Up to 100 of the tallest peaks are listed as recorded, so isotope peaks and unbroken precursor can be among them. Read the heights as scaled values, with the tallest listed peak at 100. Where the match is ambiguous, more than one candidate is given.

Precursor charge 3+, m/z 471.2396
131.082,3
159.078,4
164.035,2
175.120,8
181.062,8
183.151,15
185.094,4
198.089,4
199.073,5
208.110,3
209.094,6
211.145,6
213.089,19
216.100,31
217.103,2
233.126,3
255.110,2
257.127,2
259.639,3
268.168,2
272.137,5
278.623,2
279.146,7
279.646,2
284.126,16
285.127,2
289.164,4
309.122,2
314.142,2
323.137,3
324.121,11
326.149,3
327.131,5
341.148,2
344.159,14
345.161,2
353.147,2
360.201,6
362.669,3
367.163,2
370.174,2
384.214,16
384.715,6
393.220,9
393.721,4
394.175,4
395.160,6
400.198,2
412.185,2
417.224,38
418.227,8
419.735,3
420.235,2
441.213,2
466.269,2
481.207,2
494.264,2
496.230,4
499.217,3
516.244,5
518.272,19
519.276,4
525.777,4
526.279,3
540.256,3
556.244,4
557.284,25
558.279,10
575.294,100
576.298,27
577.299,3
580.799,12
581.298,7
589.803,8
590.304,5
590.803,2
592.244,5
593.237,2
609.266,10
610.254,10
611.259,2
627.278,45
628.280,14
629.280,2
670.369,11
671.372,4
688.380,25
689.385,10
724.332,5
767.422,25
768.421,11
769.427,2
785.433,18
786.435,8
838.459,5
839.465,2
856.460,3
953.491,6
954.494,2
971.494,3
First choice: SQQPDAPLGTGANR, very strong
Modifications: none; Precursor error: +8.4 ppm; Source protein: Gastrin (GAST, P01350); Protein positions: 27-40; Species: Homo sapiens; Precursor neutral mass: 1410.697 Da; Order taken from the database: S1-Q2
Ion assignments: 131.082 is int. GT-CO, 159.078 is int. GT, 175.120 is y1, 183.151 is int. PL-CO, 185.094 is int. PD-CO, 198.089 is b2-H2O, 199.073 is b2-NH3, 211.145 is int. PL, 213.089 is int. PD, 216.100 is b2, 217.103 is b2 isotope, 257.127 is int. QQ, 259.639 is y5²⁺, 268.168 is int. PLG, 272.137 is y2-NH3, 279.146 is y6-H2O²⁺, 279.646 is y6-H2O²⁺ isotope, 284.126 is int. PDA, 285.127 is int. PDA isotope, 289.164 is y2, 326.149 is b3-H2O, 327.131 is b3-NH3, 341.148 is int. QPD, 344.159 is b3, 345.161 is b3 isotope, 360.201 is y3, 384.214 is y8-H2O²⁺, 384.715 is y8-H2O²⁺ isotope, 393.220 is y8²⁺, 393.721 is y8²⁺ isotope, 400.198 is y4-NH3, 412.185 is int. QPDA, 417.224 is y4, 418.227 is y4 isotope, 419.735 is y9-H2O²⁺, 420.235 is y9-H2O²⁺ isotope, 441.213 is b4, 494.264 is int. PDAPL, 518.272 is y5, 519.276 is y5 isotope, 525.777 is y11-H2O²⁺, 526.279 is y11-H2O²⁺ isotope, 556.244 is b5, 557.284 is y6-H2O, 575.294 is y6, 576.298 is y6 isotope, 577.299 is y6 2nd isotope, 589.803 is y12-H2O²⁺, 590.304 is y12-H2O²⁺ isotope, 590.803 is y12-H2O²⁺ 2nd isotope, 609.266 is b6-H2O, 610.254 is b6-NH3, 611.259 is b6-NH3 isotope, 627.278 is b6, 628.280 is b6 isotope, 629.280 is b6 2nd isotope, 670.369 is y7-H2O, 671.372 is y7-H2O isotope, 688.380 is y7, 689.385 is y7 isotope, 724.332 is b7, 767.422 is y8-H2O, 768.421 is y8-H2O isotope, 769.427 is y8-H2O 2nd isotope, 785.433 is y8, 786.435 is y8 isotope, 838.459 is y9-H2O, 839.465 is y9-H2O isotope, 953.491 is y10-H2O, 954.494 is y10-H2O isotope, 971.494 is y10

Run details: The sample analysed here came from Homo sapiens. The protease here was trypsin. How were the ions fragmented? By HCD.